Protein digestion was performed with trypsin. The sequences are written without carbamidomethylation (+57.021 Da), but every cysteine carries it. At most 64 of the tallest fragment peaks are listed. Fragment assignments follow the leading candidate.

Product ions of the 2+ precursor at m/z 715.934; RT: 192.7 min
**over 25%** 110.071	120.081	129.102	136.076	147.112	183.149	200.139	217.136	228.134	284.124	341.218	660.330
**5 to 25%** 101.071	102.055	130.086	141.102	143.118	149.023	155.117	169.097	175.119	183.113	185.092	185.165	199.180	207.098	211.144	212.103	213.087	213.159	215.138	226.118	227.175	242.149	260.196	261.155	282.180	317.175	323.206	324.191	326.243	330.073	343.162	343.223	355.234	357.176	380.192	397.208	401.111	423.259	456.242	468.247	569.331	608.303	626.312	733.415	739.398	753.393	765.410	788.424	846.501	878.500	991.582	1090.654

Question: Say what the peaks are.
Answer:
| m/z | ion |
|---|---|
| 147.112 | y(1) |
| 260.196 | y(2) |
| 423.259 | y(3) |
| 765.410 | y(6) |
| 878.500 | y(7) |
| 991.582 | y(8) |
| 1090.654 | y(9) |
| 228.134 | b(2) |
| 341.218 | b(3) |
| 129.102 | y(1)-H2O |
| 130.086 | y(1)-NH3 |
| 323.206 | b(3)-H2O |
| 324.191 | b(3)-NH3 |
| 200.139 | a(2) |
| 326.243 | internal LLV |
| 343.162 | internal ENV |
| 357.176 | internal LEN |
| 456.242 | internal LENV |
| 102.055 | imm E |
| 136.076 | imm Y |

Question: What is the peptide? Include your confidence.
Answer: NLLVLLENVYIK (confidence 0.99)